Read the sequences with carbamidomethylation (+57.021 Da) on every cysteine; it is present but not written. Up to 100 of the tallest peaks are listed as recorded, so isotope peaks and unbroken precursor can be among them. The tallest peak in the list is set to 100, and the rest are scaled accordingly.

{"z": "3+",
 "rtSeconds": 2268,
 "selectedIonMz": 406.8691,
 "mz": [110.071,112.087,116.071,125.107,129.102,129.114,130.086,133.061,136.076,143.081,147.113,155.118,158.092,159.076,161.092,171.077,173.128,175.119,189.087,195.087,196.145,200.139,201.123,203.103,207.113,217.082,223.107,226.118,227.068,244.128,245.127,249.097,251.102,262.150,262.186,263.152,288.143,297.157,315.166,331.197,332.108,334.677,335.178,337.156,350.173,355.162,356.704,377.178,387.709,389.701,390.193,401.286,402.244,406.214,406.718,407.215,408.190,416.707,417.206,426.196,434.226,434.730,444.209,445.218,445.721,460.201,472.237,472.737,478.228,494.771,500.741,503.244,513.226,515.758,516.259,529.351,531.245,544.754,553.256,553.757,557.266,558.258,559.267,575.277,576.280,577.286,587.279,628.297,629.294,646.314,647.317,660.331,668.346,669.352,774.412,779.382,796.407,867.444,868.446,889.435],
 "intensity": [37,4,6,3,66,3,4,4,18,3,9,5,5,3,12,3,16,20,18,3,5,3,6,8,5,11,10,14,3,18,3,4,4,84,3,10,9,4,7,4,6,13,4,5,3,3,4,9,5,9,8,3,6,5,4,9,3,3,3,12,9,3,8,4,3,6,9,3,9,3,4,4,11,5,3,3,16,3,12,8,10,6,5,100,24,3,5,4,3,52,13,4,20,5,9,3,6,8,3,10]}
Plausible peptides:
  LSEDKAPTDSR (prob. 0.99)
Calculated mass: 1217.5888 Da
Explained intensity: 51%
Backbone bonds with an ion: 10 of 10
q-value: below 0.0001
Protein: PTPRF interacting protein, binding protein 1 (liprin beta 1) (Ppfibp1, F6S1C4)
Observed mass: 1217.585 Da
Order not fixed by the main ion series: none
Fragment ions: 175.12: y1 | 262.15: y2 | 377.18: y3 | 478.23: y4 | 575.28: y5 | 288.14: y5++ | 646.31: y6 | 774.41: y7 | 387.71: y7++ | 889.44: y8 | 445.22: y8++ | 553.26: y10++ | 201.12: b2 | 158.09: y1-NH3 | 245.13: y2-NH3 | 557.27: y5-H2O | 500.74: y9-H2O++ | 173.13: a2 | 189.09: internal-SE-CO | 200.14: internal-KA | 217.08: internal-SE | 244.13: internal-DK | 315.17: internal-DKA | 332.11: internal-SED | 444.21: internal-EDKA | 460.20: internal-SEDK | 112.09: imm R-NH3 | 129.11: imm R | 263.15: y2 M+1 | 445.72: y8++ M+1 | 553.76: y10++ M+1 | 576.28: y5 M+1 | 577.29: y5 M+2 | 647.32: y6 M+1

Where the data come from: The sample originates from Mus musculus. The proteins were cleaved with trypsin. Spectra were acquired by HCD fragmentation; the instrument was Orbitrap Exploris 480.